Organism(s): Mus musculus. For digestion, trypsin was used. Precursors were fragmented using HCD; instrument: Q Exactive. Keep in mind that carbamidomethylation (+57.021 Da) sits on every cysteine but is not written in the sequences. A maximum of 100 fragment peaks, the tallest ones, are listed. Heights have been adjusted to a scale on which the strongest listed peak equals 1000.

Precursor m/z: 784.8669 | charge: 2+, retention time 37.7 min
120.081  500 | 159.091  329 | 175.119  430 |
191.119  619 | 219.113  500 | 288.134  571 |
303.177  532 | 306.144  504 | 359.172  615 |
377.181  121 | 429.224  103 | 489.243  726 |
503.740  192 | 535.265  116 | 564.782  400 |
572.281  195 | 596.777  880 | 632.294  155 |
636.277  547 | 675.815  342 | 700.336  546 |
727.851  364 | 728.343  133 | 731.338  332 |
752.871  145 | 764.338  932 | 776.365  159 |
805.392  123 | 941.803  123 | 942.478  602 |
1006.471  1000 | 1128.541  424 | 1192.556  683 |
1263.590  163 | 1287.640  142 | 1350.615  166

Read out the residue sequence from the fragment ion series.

Precursor at m/z 784.8669 and 2+, hence neutral mass 1567.719 Da.

The y series is read from the C-terminus and starts from water plus a proton (19.018):
y1 175.119: +156.101 = R
y2 303.177: +128.058 = Q
y? 489.243: +186.066 = perhaps W, or A + D, or E + G (order unknown)
y? 636.277: +147.034 = M(+15.99)
y? 764.338: +128.061 = Q
y? 1006.471: +242.133 = perhaps E + L/I, or K + N (order unknown)
y? 1192.556: +186.085 = W
y? 1263.590: +71.034 = A
y? 1350.615: +87.025 = S
How far from the last y ion to MH+? 218.11 = perhaps A + F (order unknown)

Reading from the N-terminal end, the b series starts at a proton (1.007):
b2 219.113: +218.106 = perhaps A + F (order unknown)
b3 306.144: +87.031 = S
b4 377.181: +71.037 = A
b? 805.392: +428.211 = an unread stretch

The steps fix [218.106 Da]SAW[242.133 Da]QM(+15.99)[186.066 Da]QR, where a mass stands for residues that they leave open.

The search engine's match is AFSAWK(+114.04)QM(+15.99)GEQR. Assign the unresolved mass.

218.106: AF, 218.106 by calculation
242.133: K(+114.04), 242.138 by calculation
186.066: GE, 186.064 by calculation
Peptide mass: 1567.720 Da (calculated).

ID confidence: 99%
Peak assignments:
  175.119 y1
  303.177 y2
  489.243 y4
  636.277 y5
  764.338 y6
  1006.471 y7
  503.740 y7 2+
  1192.556 y8
  596.777 y8 2+
  1263.590 y9
  632.294 y9 2+
  1350.615 y10
  675.815 y10 2+
  219.113 b2
  306.144 b3
  377.181 b4
  805.392 b6
  572.281 y5-CH4SO
  700.336 y6-CH4SO
  942.478 y7-CH4SO
  564.782 y8-CH4SO 2+
  288.134 b3-H2O
  359.172 b4-H2O
  191.119 a2
  752.871 precursor-CH4SO 2+
  429.224 internal-WK(+114.04)
  120.081 imm(F)
  159.091 imm(W)